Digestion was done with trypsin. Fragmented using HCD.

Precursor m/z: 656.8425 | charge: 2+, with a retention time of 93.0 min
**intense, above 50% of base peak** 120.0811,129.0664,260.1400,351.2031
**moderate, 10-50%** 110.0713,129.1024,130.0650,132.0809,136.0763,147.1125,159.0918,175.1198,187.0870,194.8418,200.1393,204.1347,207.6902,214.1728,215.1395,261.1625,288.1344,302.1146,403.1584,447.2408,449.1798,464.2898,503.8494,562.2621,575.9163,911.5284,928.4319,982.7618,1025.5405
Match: TWDWFLLFGK
How sure: 0.99
Modifications: none; Chemical formula: C68H89N13O14; Monoisotopic mass: 1311.6652 Da; Bond coverage: 6 of 9; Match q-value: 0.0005; Measured neutral mass: 1311.670 Da; Order taken from the database: T1-W2, W4-L6
Explained peaks: 120.08 (immonium F); 129.10 (y1-H2O); 147.11 (y1); 159.09 (immonium W); 204.13 (y2); 260.14 (a2); 288.13 (b2); 302.11 (int. WD); 351.20 (y3); 403.16 (b3); 447.24 (int. WFL); 449.18 (int. DWF); 464.29 (y4); 562.26 (int. DWFL); 1025.54 (y8)